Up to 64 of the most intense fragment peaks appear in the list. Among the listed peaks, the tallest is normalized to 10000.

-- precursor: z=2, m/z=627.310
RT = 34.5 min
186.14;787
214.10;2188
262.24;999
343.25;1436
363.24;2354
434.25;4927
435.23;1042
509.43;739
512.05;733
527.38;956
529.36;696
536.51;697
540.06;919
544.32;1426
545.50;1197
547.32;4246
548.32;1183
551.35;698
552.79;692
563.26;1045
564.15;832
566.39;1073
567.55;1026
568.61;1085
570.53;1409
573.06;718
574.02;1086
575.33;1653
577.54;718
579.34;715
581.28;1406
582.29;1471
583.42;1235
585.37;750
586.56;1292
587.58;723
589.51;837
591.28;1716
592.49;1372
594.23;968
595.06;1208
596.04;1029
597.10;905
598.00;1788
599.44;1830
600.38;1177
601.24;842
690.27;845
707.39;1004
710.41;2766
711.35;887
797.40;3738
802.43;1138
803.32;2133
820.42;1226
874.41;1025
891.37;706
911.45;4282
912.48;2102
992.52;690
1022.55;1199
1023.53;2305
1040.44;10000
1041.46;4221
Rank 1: NVENSYIATSR
Reliability: almost certain, 99%
PTMs: none | Elemental formula: C52H84N16O20 | Calculated mass: 1252.6048 Da | Matched intensity: 63% | Bond coverage: 9 of 10 | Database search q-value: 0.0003 | Source protein: Uncharacterized protein (TCDM_08537, V5AS48) | Protein positions: 159-169 | Protein's organism: Trypanosoma cruzi | Residues the ladder does not order: S10-R11
What each peak is:
1040.44  y9
434.25  y4
911.45  y8
547.32  y5
1041.46  y9 M+1
797.40  y7
710.41  y6
363.24  y3
1023.53  y9-17
214.10  b2
803.32  b7-17
912.48  y8 M+1
343.25  b3
544.32  b5
570.53  y10(2+)
820.42  b7
1022.55  y9-18
548.32  y5 M+1
802.43  b7-18
435.23  y4 M+1
874.41  b8-17
707.39  b6
262.24  y2
711.35  y6 M+1
690.27  b6-17
186.14  a2
891.37  b8
529.36  y5-18
992.52  b9

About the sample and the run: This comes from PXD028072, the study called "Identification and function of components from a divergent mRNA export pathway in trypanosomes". The sample was taken from Trypanosoma cruzi Dm28c. Recorded for this sample: strain: Dm28c; treatment: pull-down bait TcSub2. Digestion: trypsin. Source instrument: LTQ Orbitrap XL ETD. Fragment tolerance: 0.5 m/z.